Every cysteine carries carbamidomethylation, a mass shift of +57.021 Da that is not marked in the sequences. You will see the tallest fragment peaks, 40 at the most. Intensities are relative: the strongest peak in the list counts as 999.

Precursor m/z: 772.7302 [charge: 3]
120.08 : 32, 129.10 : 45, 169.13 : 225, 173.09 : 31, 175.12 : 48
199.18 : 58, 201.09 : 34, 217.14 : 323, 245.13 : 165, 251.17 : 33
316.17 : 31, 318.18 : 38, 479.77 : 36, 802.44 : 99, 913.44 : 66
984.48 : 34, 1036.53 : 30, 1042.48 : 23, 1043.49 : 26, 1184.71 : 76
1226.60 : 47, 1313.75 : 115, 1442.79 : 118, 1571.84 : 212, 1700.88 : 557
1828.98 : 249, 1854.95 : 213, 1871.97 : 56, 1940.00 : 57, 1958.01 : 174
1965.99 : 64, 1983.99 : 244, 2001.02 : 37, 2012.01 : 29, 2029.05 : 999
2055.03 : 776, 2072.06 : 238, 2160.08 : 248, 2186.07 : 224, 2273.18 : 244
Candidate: IMAEK[Carbamyl]EEEELLRPVTTTQR (probable, 85%)
Mods: carbamylation on K5 | Molecular formula: C97H166N28O35S | Theoretical neutral mass: 2315.1791 Da | Precursor error: -4.5 ppm | Intensity explained: 58% | Cleavages seen: 11 of 18 | Species: Mus musculus | Observed mass: 2315.169 Da | Order not fixed by the main ion series: I1-M2, P13-Q18
Fragment matches:
int. AE-CO	173.09
y1	175.12
int. AE	201.09
a2	217.14
b2	245.13
b3	316.17
y8 2+	479.77
y7	802.44
y17 2+	1036.53
y10	1184.71
y11	1313.75
y12	1442.79
y13	1571.84
y14	1700.88
y15-NH3	1854.95
y15	1871.97
y16-NH3	1983.99
y16	2001.02
y17-NH3	2055.03
y17	2072.06
y18-NH3	2186.07

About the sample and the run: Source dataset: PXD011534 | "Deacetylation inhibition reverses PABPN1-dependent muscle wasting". Origin (species): Mus musculus. Experimental condition: genotype: PABPN1 knockdown (shRNA); extract: acetyl-lysine peptide enrichment. The proteins were cleaved with trypsin. The mass spectrometer used for acquisition was Q Exactive.